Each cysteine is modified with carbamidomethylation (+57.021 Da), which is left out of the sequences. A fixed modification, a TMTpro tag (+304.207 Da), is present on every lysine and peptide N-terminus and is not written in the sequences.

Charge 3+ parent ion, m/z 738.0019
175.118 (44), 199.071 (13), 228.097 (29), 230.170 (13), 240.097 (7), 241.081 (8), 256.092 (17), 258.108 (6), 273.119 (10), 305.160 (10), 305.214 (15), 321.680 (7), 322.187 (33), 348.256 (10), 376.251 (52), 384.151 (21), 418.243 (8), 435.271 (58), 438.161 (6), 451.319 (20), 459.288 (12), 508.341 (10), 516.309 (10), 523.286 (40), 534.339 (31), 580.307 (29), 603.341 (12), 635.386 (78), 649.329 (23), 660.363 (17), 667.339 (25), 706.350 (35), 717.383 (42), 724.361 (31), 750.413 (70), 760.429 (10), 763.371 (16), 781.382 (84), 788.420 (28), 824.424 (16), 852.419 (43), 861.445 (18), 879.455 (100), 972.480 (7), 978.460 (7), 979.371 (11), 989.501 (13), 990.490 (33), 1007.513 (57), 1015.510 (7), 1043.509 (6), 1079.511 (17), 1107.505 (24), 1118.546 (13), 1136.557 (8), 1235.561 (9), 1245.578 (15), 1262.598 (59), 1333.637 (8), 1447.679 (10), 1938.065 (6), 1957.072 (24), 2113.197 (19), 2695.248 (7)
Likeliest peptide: AM(ox)GSGGAGS(ph)EQEDTVLFR
Assignment confidence: very strong, 99%
Close rivals: n/a
Mods: oxidation on M2 and phosphorylation on S9; Molecular formula: C82[13C]7H144N23[15N]2O36PS; Matched intensity: 82%; Cleavages seen: 16 of 17; Measured neutral mass: 2210.984 Da; Order taken from the database: G8-S9
Annotated peaks: 175.12 y1, 322.19 y2, 435.27 y3, 534.34 y4, 635.39 y5, 750.41 y6, 879.46 y7, 1007.51 y8, 1136.56 y9, 376.25 b1, 523.29 b2, 580.31 b3, 667.34 b4, 724.36 b5, 781.38 b6, 852.42 b7, 305.16 y2-NH3, 418.24 y3-NH3, 861.45 y7-H2O, 989.50 y8-H2O, 990.49 y8-NH3, 1118.55 y9-H2O, 1262.60 y11-H3PO4, 1333.64 y12-H3PO4, 1447.68 y14-H3PO4, 459.29 b2-CH4SO, 516.31 b3-CH4SO, 603.34 b4-CH4SO, 649.33 b4-H2O, 660.36 b5-CH4SO, 706.35 b5-H2O, 717.38 b6-CH4SO, 763.37 b6-H2O, 788.42 b7-CH4SO, 978.46 b9-H3PO4, 1107.51 b10-H3PO4, 1235.56 b11-H3PO4, 348.26 a1, 824.42 a7, 240.10 int EQ-H2O, 258.11 int EQ, 273.12 int SGGA, 305.21 intact tag

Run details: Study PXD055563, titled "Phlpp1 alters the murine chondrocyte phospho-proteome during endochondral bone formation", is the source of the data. In terms of species, the sample is from Mus musculus. The sample: material: chondrocytes; extract: phosphopeptide enriched (Fe-NTA); fraction: 11. Proteins were digested with trypsin. Analysis was carried out on Orbitrap Fusion Lumos.